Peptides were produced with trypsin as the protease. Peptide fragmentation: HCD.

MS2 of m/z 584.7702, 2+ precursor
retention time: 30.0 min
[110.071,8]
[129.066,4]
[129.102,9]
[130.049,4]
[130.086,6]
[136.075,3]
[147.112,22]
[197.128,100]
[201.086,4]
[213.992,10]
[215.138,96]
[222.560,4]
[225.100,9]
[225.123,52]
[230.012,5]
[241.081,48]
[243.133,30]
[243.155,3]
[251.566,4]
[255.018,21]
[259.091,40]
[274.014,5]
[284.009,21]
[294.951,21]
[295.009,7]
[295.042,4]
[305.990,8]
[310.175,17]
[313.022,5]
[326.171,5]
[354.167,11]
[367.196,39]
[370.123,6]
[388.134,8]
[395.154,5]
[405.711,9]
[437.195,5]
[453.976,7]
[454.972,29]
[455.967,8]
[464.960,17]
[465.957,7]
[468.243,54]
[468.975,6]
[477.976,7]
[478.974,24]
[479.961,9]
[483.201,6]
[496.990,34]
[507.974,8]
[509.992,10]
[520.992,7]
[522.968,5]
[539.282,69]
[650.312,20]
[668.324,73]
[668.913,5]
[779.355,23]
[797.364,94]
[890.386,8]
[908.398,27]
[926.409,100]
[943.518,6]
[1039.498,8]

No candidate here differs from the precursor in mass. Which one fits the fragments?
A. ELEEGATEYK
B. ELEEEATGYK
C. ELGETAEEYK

B, that is, ELEEEATGYK. How many b and y ions does each candidate match? 7 for A, 10 for B and 5 for C.

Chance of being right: 0.99
Annotation: 147.11 is y1; 310.18 is y2; 367.20 is y3; 468.24 is y4; 539.28 is y5; 668.32 is y6; 797.36 is y7; 926.41 is y8; 1039.50 is y9; 243.13 is b2; 129.10 is y1-18; 130.09 is y1-17; 650.31 is y6-18; 779.36 is y7-18; 908.40 is y8-18; 225.12 is b2-18; 354.17 is b3-18; 215.14 is a2; 201.09 is internal-EA; 241.08 is internal-EE-18; 259.09 is internal-EE; 370.12 is internal-EEE-18; 388.13 is internal-EEE; 136.08 is imm. Y